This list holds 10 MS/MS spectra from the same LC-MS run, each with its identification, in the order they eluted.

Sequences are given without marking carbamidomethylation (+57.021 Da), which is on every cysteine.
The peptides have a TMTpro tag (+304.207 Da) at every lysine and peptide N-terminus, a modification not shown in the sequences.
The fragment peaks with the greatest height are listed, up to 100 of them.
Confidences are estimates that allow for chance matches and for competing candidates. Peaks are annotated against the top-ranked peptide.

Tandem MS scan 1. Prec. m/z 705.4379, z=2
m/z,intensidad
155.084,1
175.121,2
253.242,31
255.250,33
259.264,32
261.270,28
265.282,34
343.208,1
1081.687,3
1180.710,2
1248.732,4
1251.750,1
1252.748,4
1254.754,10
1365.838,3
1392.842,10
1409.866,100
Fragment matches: y1 +R at 175.12; b5 at 1081.69; parent at 1409.87
Best match: KATTAPGR 90%
Mods: only the fixed ones
Backbone bonds with an ion: 2 of 7
Precursor neutral mass: 1408.861 Da

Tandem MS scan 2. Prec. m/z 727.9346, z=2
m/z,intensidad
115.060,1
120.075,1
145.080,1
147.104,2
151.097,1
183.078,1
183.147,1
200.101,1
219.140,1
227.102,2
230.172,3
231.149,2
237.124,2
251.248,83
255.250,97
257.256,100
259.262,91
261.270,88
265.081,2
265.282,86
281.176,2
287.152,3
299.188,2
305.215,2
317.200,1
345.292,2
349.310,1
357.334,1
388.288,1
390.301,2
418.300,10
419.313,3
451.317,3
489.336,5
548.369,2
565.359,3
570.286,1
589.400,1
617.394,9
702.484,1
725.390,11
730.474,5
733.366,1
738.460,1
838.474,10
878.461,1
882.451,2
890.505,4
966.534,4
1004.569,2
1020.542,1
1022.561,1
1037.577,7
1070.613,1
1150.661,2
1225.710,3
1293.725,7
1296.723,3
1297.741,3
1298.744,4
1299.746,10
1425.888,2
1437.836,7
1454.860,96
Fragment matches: y1 +K at 451.32; y2 +N at 565.36; y3 +C at 725.39; y4 +L at 838.47; y5 +Q at 966.53; y6 +A at 1037.58; b1 +I at 418.30; b2 +A at 489.34; b3 +Q at 617.39; b4 +L at 730.47; b5 +C at 890.51; y6-NH3 at 1020.54; a1 at 390.30; a3 at 589.40; a4 at 702.48; parent at 1454.86; tag ion at 305.22
Best match: IAQLCNK 90%
Mods: only the fixed ones
Backbone bonds with an ion: 6 of 6
Precursor neutral mass: 1453.855 Da

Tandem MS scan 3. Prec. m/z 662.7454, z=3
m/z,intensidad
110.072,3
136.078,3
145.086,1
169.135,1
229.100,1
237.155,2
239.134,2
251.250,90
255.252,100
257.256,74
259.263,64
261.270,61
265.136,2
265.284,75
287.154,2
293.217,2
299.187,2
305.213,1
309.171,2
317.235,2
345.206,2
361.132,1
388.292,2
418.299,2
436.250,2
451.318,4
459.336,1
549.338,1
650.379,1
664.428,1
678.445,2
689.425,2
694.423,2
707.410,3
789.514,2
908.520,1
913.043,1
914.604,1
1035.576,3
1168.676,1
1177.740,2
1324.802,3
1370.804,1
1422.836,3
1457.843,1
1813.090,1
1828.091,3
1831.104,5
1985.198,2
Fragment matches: y1 +K at 451.32; y3 +NI at 678.45; y6 +PEM at 1035.58; b1 +L at 418.30; b5 at 1177.74; b7 +MN at 1422.84; tag ion at 305.21
Best match: LKTPEMNIK 90%
Mods: only the fixed ones
Backbone bonds with an ion: 6 of 8
Precursor neutral mass: 1985.214 Da

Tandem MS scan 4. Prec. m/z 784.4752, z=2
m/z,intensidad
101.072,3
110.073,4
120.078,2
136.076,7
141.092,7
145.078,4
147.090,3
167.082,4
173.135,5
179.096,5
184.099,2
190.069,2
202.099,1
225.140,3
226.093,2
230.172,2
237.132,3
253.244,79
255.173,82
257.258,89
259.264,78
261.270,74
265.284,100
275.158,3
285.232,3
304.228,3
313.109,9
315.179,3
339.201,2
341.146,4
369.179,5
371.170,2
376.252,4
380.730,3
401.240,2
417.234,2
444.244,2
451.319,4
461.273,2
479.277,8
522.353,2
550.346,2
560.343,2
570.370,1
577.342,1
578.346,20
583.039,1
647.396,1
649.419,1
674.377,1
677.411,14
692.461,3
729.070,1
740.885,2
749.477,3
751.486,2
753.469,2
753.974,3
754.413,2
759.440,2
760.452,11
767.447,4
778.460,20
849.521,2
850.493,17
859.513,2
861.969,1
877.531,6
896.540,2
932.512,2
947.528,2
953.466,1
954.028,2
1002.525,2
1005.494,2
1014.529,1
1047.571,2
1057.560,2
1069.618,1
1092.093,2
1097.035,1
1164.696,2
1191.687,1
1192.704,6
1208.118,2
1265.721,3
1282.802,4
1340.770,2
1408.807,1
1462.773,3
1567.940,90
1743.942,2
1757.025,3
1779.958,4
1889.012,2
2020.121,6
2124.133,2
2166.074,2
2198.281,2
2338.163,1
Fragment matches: y1 +K at 451.32; y2 +A at 522.35; y4 +GL at 692.46; y5 +G at 749.48; y6 +F at 896.54; y10 at 1192.70; b1 +A at 376.25; parent at 1567.94; F immonium at 120.08
Best match: APAGAFGGLAK 90%
Mods: only the fixed ones
Backbone bonds with an ion: 6 of 10
Precursor neutral mass: 1566.936 Da

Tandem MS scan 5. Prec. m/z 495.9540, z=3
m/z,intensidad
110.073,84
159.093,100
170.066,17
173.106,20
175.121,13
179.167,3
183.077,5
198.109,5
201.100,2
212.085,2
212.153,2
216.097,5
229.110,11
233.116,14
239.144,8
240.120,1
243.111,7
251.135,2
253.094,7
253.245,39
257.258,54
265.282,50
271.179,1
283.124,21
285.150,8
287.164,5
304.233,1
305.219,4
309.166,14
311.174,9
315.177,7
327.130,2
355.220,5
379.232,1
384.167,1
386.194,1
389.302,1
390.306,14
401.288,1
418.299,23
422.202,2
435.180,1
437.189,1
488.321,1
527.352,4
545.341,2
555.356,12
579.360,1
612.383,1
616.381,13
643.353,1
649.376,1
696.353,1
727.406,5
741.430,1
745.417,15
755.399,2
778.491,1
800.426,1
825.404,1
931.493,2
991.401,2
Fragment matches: y1 +R at 175.12; y3 +LL at 401.29; y4 +S at 488.32; y5 +G at 545.34; y6 +A at 616.38; y7 +E at 745.42; y8 +W at 931.49; y8(3+) at 311.17; b1 +L at 418.30; b2 +H at 555.36; b3 +W at 741.43; y2-NH3 at 271.18; y7-H2O at 727.41; a1 at 390.31; a2 at 527.35; internal AGS at 216.10; H immonium at 110.07; W immonium at 159.09
Best match: LHWEAGSLLR 99%
Mods: only the fixed ones
Backbone bonds with an ion: 8 of 9
Precursor neutral mass: 1484.840 Da

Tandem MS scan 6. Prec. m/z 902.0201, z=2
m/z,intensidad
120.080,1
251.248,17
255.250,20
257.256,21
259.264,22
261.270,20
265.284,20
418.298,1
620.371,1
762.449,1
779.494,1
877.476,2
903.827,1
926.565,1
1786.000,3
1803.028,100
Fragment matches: y4 at 779.49; y5 +F at 926.57; b1 +I at 418.30; b4 +ACL at 762.45; b5 +D at 877.48; parent at 1803.03; F immonium at 120.08
Best match: IACLDFSLQK 90%
Mods: only the fixed ones
Backbone bonds with an ion: 4 of 9
Precursor neutral mass: 1802.026 Da

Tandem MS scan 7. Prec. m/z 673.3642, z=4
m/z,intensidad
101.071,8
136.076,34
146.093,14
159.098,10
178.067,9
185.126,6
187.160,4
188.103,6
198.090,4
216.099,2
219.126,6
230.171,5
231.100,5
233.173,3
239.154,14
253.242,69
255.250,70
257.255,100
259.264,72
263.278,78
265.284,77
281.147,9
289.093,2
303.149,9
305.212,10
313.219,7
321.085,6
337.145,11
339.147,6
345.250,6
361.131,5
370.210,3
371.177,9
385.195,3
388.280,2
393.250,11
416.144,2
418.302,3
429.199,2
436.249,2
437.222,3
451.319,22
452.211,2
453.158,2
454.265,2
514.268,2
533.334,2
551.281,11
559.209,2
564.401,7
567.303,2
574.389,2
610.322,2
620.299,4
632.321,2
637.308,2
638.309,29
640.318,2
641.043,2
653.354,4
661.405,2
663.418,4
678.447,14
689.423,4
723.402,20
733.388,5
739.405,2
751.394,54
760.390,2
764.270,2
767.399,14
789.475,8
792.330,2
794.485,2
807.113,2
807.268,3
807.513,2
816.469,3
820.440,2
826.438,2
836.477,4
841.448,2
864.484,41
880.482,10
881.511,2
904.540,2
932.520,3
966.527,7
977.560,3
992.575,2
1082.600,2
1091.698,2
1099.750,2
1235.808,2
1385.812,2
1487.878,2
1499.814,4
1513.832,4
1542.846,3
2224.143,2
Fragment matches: y1 +K at 451.32; y2 +I at 564.40; y3 +N at 678.45; y5 +CQ at 966.53; b1 +M at 436.25; b2 +D at 551.28; b3 +S at 638.31; b4 +L at 751.39; b5 +L at 864.48; b6 +I at 977.56; y3-NH3 at 661.41; y4-NH3 at 789.48; b3-H2O at 620.30; b4-H2O at 733.39; a3 at 610.32; a4 at 723.40; a5 at 836.48; Q immonium at 101.07; Y immonium at 136.08; tag ion at 305.21
Best match: MDSLLIAGQINTYCQNIK 99%
Mods: only the fixed ones
Backbone bonds with an ion: 10 of 17
Precursor neutral mass: 2689.428 Da

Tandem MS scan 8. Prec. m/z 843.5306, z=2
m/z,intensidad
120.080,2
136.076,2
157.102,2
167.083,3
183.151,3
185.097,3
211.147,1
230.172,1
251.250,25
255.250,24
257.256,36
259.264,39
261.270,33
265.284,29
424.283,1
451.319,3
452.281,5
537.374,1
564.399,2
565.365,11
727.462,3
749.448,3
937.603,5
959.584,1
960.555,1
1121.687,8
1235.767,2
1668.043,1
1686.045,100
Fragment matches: y1 +K at 451.32; y2 +L at 564.40; y3 +Y at 727.46; y5 +PL at 937.60; y7 +PS at 1121.69; b1 +F at 452.28; b2 +L at 565.37; b4 +PS at 749.45; b6 +PL at 959.58; a1 at 424.28; a2 at 537.37; parent at 1686.05; F immonium at 120.08; Y immonium at 136.08
Best match: FLPSPLYLK 90%
Mods: only the fixed ones
Backbone bonds with an ion: 6 of 8
Precursor neutral mass: 1685.047 Da

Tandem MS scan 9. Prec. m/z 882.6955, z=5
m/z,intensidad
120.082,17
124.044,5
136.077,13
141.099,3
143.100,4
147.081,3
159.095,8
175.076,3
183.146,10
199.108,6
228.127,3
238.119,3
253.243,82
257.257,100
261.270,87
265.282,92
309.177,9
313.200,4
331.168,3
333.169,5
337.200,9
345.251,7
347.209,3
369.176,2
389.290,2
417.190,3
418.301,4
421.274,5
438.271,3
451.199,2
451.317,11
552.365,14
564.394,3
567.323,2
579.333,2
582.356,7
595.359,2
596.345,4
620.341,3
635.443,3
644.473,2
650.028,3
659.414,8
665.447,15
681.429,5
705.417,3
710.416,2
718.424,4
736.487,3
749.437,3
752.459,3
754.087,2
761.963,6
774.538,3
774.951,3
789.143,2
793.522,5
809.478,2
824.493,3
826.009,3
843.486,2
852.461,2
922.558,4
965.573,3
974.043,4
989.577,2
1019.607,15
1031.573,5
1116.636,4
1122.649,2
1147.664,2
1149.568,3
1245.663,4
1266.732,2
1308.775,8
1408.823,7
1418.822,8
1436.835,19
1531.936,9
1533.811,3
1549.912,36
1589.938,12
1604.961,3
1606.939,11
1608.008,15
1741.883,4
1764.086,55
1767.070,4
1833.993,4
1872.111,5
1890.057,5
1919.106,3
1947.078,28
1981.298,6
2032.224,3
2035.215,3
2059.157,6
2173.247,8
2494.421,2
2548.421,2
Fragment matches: y1 +K at 451.32; y2 +T at 552.37; y3 +L at 665.45; y4 +A at 736.49; y6 +EG at 922.56; y7 +P at 1019.61; b1 +I at 418.30; b6 at 1308.78; b7 +Q at 1436.84; b8 +I at 1549.91; b9 +G at 1606.94; b12 +PEG at 1890.06; b13 +G at 1947.08; b13(2+) at 974.04; b15 +IL at 2173.25; b7-H2O at 1418.82; b7-NH3(2+) at 710.42; b10-H2O(2+) at 843.49; internal PLVQ at 438.27; F immonium at 120.08
Best match: IKQESNQIGPEGGILSSTTVPLVQASFPEGALTK 90%
Mods: only the fixed ones
Backbone bonds with an ion: 14 of 33
Precursor neutral mass: 4408.441 Da

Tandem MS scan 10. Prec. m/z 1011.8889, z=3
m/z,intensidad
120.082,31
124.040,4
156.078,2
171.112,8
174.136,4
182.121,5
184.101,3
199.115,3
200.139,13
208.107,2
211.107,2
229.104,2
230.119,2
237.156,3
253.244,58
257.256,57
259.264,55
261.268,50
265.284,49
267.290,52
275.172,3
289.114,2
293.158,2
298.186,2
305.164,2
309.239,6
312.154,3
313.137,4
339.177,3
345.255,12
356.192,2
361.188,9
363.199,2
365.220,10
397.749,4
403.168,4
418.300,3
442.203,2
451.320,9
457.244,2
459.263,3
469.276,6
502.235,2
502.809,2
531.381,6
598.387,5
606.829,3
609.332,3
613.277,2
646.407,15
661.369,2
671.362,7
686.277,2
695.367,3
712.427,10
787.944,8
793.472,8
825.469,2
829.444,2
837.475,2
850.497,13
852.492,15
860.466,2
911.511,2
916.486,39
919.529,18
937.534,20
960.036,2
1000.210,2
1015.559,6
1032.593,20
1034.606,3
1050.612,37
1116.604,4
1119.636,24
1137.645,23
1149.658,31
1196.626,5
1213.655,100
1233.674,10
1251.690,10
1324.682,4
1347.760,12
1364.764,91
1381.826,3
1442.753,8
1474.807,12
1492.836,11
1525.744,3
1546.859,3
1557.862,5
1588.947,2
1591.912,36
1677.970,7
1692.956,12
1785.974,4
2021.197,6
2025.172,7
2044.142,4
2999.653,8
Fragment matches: y1 +K at 451.32; y2 +F at 598.39; y3 +N at 712.43; y5 +GM(+15.99) at 916.49; y6 +V at 1015.56; y7 +T at 1116.60; y8 +P at 1213.66; y9(2+) +Q at 671.36; y10 +T at 1442.75; b1 +L at 418.30; b2 +L at 531.38; b3 +D at 646.41; b4 +F at 793.47; b5 +G at 850.50; b6 +S at 937.53; b7 +L at 1050.61; b8 +S at 1137.65; b9 +N at 1251.69; b10 +L at 1364.76; b11 +Q at 1492.84; b12 +V at 1591.91; b13 +T at 1692.96; y5-CH4SO at 852.49; y8-CH4SO at 1149.66; y8-NH3 at 1196.63; y9-NH3 at 1324.68; b6-H2O at 919.53; b7-H2O at 1032.59; b8-H2O at 1119.64; b9-H2O at 1233.67; b10-NH3 at 1347.76; b11-H2O at 1474.81; internal NLQ at 356.19; internal PTVGM(+15.99) at 502.24; F immonium at 120.08
Best match: LLDFGSLSNLQVTQPTVGM(+15.99)NFK 99%
Mods: oxidation on M19
Backbone bonds with an ion: 20 of 21
Precursor neutral mass: 3032.645 Da

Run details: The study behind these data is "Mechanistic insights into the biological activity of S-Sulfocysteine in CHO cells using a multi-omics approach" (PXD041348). Taxonomy: Cricetulus griseus. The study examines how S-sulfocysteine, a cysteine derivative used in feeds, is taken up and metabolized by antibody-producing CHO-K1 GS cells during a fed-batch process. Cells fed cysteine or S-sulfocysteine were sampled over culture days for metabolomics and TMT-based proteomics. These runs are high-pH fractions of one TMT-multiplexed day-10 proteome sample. Recorded for this sample: run type: fraction series; strain: CHO-K1 GS; material: cells; extract: tryptic peptides, high pH reversed-phase fraction; fraction: fraction 4. The peptides come from proteins digested with trypsin. Instrument = timsTOF Pro.